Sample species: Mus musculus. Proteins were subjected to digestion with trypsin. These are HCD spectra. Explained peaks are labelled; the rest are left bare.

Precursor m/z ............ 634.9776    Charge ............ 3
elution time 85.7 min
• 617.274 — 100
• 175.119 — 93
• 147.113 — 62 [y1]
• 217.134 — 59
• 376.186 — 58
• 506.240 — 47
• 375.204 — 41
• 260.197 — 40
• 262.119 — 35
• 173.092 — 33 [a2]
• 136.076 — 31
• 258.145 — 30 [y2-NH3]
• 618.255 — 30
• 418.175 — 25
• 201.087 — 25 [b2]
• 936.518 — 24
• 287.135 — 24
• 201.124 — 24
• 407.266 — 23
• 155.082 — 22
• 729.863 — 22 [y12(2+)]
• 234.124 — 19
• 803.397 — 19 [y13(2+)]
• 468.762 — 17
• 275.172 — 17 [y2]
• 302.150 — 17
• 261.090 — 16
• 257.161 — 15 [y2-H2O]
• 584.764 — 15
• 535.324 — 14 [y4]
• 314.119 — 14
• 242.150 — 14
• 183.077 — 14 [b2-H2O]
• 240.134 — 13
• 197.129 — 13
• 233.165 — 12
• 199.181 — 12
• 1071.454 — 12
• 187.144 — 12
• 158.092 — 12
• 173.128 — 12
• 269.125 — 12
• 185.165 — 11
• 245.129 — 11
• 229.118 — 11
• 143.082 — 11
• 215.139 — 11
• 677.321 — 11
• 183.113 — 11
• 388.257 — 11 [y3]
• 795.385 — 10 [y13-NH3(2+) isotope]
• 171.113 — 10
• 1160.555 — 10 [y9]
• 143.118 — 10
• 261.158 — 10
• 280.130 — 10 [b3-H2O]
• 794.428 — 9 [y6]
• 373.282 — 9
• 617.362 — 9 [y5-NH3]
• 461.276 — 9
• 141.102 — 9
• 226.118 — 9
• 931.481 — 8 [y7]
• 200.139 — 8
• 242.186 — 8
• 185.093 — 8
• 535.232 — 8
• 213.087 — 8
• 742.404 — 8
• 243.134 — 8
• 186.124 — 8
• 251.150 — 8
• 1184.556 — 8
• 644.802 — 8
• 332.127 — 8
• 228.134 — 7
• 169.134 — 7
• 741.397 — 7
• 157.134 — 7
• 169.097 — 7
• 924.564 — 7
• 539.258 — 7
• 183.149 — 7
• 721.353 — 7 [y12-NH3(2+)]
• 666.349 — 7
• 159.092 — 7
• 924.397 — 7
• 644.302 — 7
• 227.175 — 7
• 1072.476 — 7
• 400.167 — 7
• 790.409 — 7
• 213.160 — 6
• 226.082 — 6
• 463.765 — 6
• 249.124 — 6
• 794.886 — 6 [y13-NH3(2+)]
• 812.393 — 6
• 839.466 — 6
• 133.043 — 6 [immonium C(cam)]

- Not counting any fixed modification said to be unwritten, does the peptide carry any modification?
  Yes, it bears carbamidomethylation on C11.

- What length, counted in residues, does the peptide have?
  It has 16 residues.

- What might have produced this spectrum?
  - EAPFGLQNDHC[Carbamidomethyl]VFLQK	confident

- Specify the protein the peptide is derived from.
  Transforming acidic coiled-coil-containing protein 3 (Tacc3, Q9JJ11), residues 79 to 94.

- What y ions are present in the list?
  y1, y2, y3, y4, y6, y7, y9, y12 and y13.

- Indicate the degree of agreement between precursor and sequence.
  The error is +0.8 ppm, given a calculated m/z of 634.9771.